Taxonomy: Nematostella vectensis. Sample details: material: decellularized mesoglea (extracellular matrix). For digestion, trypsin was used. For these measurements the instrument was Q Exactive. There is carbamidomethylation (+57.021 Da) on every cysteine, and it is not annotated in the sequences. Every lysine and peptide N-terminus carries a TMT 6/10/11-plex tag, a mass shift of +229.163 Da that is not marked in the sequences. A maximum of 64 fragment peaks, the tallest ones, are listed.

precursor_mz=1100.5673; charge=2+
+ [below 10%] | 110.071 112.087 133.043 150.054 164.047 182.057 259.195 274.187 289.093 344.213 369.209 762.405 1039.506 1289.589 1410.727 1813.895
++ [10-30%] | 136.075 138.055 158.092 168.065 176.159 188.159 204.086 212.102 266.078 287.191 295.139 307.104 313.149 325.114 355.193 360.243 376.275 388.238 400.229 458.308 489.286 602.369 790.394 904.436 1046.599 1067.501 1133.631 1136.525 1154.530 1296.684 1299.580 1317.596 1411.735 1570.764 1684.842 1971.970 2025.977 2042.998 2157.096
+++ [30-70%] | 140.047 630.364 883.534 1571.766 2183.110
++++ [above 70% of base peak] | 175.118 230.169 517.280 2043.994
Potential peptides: {"GTEICNYSYPNTILAVR": "99%"}
Modified residues: only the fixed ones; Formula: C94[13C]4H155N24[15N]O30S; Precursor mass error: +0.2 ppm; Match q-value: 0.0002; Source protein: Uncharacterized protein (NEMVEDRAFT_v1g21829, A7SCQ4); Residues: 88-104; Observed mass: 2199.120 Da; Residues whose order the peaks leave open: P10-I13, L14-A15
Ion assignments: 112.087 (immonium R-NH3), 133.043 (immonium C(cam)), 136.075 (immonium Y), 158.092 (y1-NH3+), 175.118 (y1+), 212.102 (internal PN), 230.169 (whole tag), 259.195 (a1+), 274.187 (y2+), 287.191 (b1+), 295.139 (internal PNT-H2O), 313.149 (internal PNT), 360.243 (a2+), 388.238 (b2+), 458.308 (y4+), 489.286 (a3+), 517.280 (b3+), 602.369 (a4+), 630.364 (b4+), 762.405 (a5+), 790.394 (b5+), 883.534 (y8+), 904.436 (b6+), 1039.506 (a7+), 1046.599 (y9+), 1067.501 (b7+), 1133.631 (y10+), 1136.525 (b8-H2O+), 1154.530 (b8+), 1296.684 (y11+), 1299.580 (b9-H2O+), 1317.596 (b9+), 1410.727 (y12+), 1570.764 (y13+)